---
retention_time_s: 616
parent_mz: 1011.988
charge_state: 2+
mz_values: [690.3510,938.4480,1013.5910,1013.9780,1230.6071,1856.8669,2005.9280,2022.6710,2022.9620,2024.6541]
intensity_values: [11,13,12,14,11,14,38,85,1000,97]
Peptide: KQEYDESGPSIVHRKCF, 60%
Observed mass: 2021.961 Da
Peak labels:
2022.96: parent
690.35: y5

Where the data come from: Sample from Mus musculus. Enzyme field: none; sample not digested. Mass spectrometer: timsTOF Pro.